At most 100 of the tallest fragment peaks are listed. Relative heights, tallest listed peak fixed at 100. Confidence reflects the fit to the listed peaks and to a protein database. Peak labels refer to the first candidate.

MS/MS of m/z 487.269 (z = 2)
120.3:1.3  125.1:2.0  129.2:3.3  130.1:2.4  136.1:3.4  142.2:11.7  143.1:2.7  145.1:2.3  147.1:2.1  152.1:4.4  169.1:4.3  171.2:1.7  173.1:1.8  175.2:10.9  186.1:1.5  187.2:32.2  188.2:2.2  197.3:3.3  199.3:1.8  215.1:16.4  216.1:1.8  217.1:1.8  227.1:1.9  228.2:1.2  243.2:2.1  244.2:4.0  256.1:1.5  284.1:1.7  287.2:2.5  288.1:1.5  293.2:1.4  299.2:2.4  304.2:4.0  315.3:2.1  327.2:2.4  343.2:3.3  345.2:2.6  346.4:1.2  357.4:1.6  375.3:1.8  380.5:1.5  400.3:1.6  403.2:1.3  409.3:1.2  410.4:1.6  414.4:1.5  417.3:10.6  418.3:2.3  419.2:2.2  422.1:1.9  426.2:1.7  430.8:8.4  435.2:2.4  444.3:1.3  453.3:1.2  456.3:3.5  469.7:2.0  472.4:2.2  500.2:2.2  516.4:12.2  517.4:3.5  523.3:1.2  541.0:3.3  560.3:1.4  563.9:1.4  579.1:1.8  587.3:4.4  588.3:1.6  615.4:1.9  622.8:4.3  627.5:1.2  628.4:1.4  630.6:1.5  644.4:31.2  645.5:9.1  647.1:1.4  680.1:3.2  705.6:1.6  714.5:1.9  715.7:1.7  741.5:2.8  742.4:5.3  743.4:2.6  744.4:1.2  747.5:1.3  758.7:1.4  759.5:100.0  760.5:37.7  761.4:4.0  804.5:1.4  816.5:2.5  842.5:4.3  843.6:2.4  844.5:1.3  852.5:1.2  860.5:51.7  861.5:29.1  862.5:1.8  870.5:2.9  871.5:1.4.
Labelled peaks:
| m/z | ion |
|---|---|
| 175.2 | y1 |
| 187.2 | a2 |
| 197.3 | b2-18 |
| 215.1 | b2 |
| 417.3 | y3 |
| 418.3 | y3+i |
| 430.8 | y7^2 |
| 516.4 | y4 |
| 517.4 | y4+i |
| 645.5 | y5 |
| 741.5 | y6-18 |
| 742.4 | y6-17 |
| 743.4 | y6-17+i |
| 759.5 | y6 |
| 760.5 | y6+i |
| 842.5 | y7-18 |
| 860.5 | y7 |
| 861.5 | y7+i |
Candidate: LTNEVELR
Match probability: 99%
Alternative assignments: nothing close
Elemental formula: C41H72N12O15 | Theoretical neutral mass: 972.5240 Da | Intensity explained: 62% | Cleavages seen: 6 of 7 | Species: Homo sapiens | Observed mass: 972.523 Da | Residues the ladder does not order: E6-L7

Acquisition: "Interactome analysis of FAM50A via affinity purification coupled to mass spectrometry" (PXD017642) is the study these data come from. The sample material stems from Homo sapiens. For digestion, trypsin was used. Spectra were recorded on Orbitrap Fusion using HCD fragmentation. Expect fragment mass errors of up to 0.5 m/z.